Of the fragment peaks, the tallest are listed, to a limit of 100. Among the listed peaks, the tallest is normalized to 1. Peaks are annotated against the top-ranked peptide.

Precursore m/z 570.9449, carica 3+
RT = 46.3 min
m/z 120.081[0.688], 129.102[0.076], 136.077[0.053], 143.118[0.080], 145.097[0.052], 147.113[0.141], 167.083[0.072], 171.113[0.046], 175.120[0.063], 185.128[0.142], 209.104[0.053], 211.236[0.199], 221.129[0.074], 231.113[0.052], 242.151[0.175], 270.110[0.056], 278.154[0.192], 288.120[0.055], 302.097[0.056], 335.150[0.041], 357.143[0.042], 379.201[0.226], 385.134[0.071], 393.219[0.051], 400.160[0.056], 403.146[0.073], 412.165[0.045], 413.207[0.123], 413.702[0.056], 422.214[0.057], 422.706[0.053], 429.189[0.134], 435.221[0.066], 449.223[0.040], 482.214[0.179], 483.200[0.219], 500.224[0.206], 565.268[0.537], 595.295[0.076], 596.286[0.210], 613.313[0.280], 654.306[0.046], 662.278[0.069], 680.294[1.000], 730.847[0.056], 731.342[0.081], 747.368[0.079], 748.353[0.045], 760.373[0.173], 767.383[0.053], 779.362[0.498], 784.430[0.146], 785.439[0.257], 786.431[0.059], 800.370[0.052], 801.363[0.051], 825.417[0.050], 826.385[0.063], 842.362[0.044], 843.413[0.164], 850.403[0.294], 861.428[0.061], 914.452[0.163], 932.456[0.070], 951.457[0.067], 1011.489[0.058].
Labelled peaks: 147.113 = y_1, 278.154 = y_2, 379.201 = y_3, 565.268 = y_5, 680.294 = y_6, 779.362 = y_7, 850.403 = y_8, 951.457 = y_9, 429.189 = b_3, 500.224 = b_4, 613.313 = b_5, 760.373 = b_6, 861.428 = b_7, 932.456 = b_8, 129.102 = y_1-H2O, 662.278 = y_6-H2O, 412.165 = b_3-NH3, 482.214 = b_4-H2O, 483.200 = b_4-NH3, 595.295 = b_5-H2O, 596.286 = b_5-NH3, 843.413 = b_7-H2O, 422.214 = b_7-H2O++, 422.706 = b_7-NH3++, 914.452 = b_8-H2O, 143.118 = int. AV-CO, 171.113 = int. AV, 185.128 = int. AI, 209.104 = int. HA, 270.110 = int. GET-H2O, 288.120 = int. GET, 302.097 = int. DGE, 403.146 = int. DGET, 120.081 = Imm-F, 136.077 = Imm-Y
Rank 1: QYHAIFTAVDGETMK
Confidence: 99%
Elemental formula: C76H115N19O24S
Calculated monoisotopic mass: 1709.8083 Da
Precursor error: +2.7 ppm
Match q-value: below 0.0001
From protein: Nitrous-oxide reductase (nosZ, Q576Z2)
Taxon: Brucella abortus
Neutral mass: 1709.813 Da
Residues the ladder does not order: Q1-H3, G11-E12

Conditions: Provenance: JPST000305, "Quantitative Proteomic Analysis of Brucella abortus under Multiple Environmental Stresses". The biological material was derived from Brucella abortus. The sample: strain: 104-M; material: cells. Protein digestion was performed with trypsin. Instrument of acquisition: Q Exactive.